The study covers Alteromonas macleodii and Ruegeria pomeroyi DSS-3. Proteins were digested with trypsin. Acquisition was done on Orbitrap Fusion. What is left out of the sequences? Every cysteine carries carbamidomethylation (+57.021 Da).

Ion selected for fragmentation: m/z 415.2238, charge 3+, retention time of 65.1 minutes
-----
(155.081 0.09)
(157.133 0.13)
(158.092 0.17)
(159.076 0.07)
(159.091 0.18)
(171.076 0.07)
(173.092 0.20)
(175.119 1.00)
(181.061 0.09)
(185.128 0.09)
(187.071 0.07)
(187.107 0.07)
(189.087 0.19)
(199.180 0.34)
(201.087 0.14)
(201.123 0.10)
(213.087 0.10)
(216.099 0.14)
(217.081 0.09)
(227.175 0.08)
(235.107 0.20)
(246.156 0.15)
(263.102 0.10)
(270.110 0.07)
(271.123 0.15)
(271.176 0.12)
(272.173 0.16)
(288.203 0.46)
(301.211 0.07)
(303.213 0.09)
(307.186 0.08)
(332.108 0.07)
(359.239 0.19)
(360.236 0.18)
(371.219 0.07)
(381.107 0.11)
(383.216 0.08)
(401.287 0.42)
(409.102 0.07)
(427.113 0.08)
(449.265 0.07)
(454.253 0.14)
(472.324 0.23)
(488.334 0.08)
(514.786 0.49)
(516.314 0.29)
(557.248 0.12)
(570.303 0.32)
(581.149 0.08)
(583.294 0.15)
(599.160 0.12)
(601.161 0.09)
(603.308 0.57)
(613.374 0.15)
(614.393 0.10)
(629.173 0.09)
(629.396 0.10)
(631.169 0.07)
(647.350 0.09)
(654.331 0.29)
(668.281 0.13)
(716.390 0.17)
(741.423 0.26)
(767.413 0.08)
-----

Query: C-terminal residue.
R (arginine).

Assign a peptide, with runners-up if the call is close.
SQMRPGDLLAR, 0.99

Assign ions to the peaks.
158.092  y1-NH3
175.119  y1
216.099  b2
246.156  y2
270.110  int(PGD)
359.239  y3
371.219  y7++
449.265  y8++
472.324  y4
514.786  y9++
570.303  y10-NH3++
741.423  y7
Probable co-eluting peptide: SEDFIAEAAHR/3 at m/z 415.87, with b2 217.081, b3 332.108, y3 383.216, y4 454.253, y5 583.294, y6 654.331, y7 767.413